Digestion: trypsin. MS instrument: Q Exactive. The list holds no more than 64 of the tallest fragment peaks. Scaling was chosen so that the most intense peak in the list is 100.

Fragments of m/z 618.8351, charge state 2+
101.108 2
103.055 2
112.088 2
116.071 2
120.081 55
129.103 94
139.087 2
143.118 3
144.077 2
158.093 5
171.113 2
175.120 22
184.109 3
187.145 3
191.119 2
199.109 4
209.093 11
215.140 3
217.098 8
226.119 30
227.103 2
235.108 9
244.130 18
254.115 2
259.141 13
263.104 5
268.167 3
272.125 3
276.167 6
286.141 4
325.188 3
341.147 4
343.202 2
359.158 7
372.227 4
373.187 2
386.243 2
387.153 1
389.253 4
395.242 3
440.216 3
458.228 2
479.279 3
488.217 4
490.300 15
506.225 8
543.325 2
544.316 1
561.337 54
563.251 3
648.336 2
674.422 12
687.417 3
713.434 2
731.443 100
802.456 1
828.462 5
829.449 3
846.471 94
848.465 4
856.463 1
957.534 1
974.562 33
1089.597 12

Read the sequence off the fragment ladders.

The precursor sits at m/z 618.8351 with charge 2+, so the neutral mass is 1235.656 Da.

Take water plus a proton (19.018) as the start and read the y series from the C-terminus:
y1 175.120: +156.102 = R
y2 276.167: +101.047 = T
y3 389.253: +113.086 = L/I
y4 490.300: +101.047 = T
y5 561.337: +71.037 = A
y6 674.422: +113.085 = L/I
y7 731.443: +57.021 = G
y8 846.471: +115.028 = D
y9 974.562: +128.091 = K
y10 1089.597: +115.035 = D
Taking the last y ion from MH+ leaves 147.07 = F

Series: b; read from: N-terminus; start: a proton (1.007):
b2 263.104: +262.097 = tentatively D + F, or M + M, order unknown
b4 506.225: +243.121 = tentatively D + K, or R + S, order unknown
b5 563.251: +57.026 = G

Match = FDKDGIATITR, mass (calc.) = 1235.651 Da. The masses do not tell L from I, so that choice is not read from the ladders.

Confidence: 99%
Explained peaks: 101.108: Imm-K; 112.088: Imm-R-NH3; 120.081: Imm-F; 143.118: internal GI-CO; 158.093: y1-NH3; 171.113: internal GI; 175.120: y1; 187.145: internal TI-CO; 215.140: internal TI; 235.108: a2; 244.130: internal DK; 259.141: y2-NH3; 263.104: b2; 276.167: y2; 286.141: internal DGI; 343.202: internal GIAT; 359.158: internal DKD; 372.227: y3-NH3; 373.187: b3-H2O; 389.253: y3; 479.279: y9-NH3(2+); 488.217: b4-H2O; 490.300: y4; 506.225: b4; 543.325: y5-H2O; 544.316: y5-NH3; 561.337: y5; 563.251: b5; 674.422: y6; 713.434: y7-H2O; 731.443: y7; 828.462: y8-H2O; 829.449: y8-NH3; 846.471: y8; 957.534: y9-NH3; 974.562: y9; 1089.597: y10